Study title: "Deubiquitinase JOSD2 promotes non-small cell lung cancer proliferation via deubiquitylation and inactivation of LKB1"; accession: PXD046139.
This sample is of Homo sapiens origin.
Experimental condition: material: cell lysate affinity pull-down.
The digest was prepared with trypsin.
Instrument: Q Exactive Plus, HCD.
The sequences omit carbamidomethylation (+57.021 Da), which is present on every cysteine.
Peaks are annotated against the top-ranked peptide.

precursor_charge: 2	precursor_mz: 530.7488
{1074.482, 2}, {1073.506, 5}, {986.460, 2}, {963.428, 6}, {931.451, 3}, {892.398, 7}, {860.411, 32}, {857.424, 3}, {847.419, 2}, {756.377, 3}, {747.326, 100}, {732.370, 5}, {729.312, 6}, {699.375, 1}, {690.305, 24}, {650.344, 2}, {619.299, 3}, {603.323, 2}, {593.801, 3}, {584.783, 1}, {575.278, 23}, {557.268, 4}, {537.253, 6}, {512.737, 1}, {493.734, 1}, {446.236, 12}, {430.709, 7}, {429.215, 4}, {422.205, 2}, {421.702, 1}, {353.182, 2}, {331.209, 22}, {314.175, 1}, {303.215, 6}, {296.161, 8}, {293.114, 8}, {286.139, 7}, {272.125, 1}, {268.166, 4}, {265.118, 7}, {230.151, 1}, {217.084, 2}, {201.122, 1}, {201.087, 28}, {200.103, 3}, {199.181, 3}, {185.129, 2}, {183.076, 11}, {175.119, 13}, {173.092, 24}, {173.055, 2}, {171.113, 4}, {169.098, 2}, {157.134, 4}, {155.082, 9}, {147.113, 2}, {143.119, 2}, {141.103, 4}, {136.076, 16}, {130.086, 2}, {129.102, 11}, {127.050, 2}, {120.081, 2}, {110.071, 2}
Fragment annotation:
mz,ion
143.119,internal-LG-CO
157.134,internal-AL-CO
171.113,internal-LG
173.055,internal-GD
173.092,a2
175.119,y1
183.076,b2-H2O
185.129,internal-AL
201.087,b2
272.125,internal-DGV
286.139,internal-LGD
296.161,b3-H2O
314.175,b3
331.209,y3
353.182,b4-H2O
421.702,y8-H2O 2+
430.709,y8 2+
446.236,y4
557.268,y5-H2O
575.278,y5
690.305,y6
729.312,y7-H2O
747.326,y7
860.411,y8
931.451,y9
Likeliest peptide: EALGDEDGVR
Match confidence: 99%
Calculated monoisotopic mass: 1059.4833 Da
Precursor neutral mass: 1059.483 Da
Residues whose order the peaks leave open: G8-V9